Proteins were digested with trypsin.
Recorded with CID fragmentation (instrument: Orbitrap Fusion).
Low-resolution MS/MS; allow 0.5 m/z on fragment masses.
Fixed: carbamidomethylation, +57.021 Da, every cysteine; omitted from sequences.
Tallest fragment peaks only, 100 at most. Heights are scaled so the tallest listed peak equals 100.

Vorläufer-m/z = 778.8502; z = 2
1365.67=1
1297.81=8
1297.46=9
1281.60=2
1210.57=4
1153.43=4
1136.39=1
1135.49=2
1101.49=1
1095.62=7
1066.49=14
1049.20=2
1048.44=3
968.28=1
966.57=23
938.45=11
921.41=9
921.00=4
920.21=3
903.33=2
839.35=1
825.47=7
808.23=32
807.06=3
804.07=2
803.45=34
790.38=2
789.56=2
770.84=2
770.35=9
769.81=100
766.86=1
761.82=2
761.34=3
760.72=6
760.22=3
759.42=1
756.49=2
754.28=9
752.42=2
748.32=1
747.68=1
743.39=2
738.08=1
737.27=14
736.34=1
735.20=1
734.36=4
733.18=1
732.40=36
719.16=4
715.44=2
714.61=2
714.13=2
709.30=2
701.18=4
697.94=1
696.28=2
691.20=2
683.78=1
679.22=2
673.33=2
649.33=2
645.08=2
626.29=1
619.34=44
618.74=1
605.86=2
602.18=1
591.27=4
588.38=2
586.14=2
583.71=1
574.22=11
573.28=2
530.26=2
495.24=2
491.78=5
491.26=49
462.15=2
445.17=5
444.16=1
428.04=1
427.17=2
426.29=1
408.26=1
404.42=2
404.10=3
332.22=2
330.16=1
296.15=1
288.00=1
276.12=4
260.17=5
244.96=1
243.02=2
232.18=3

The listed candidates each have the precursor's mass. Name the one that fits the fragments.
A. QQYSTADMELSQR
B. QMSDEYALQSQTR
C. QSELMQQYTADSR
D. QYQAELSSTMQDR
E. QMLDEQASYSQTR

B. Matched b and y ions: 2 for A, 22 for B, 2 for C, 5 for D and 11 for E.

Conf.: very high, 99%
Marked peaks:
276.12,y2
404.10,y3
491.26,y4
619.34,y5
732.40,y6
803.45,y7
966.57,y8
1095.62,y9
1210.57,y10
1297.46,y11
260.17,b2
591.27,b5
754.28,b6
825.47,b7
938.45,b8
1066.49,b9
1153.43,b10
445.17,b4-NH3
573.28,b5-H2O
574.22,b5-NH3
737.27,b6-NH3
808.23,b7-NH3
921.41,b8-NH3
1048.44,b9-H2O
232.18,a2
769.81,precursor-H2O(2+)
738.08,b6-NH3 M+1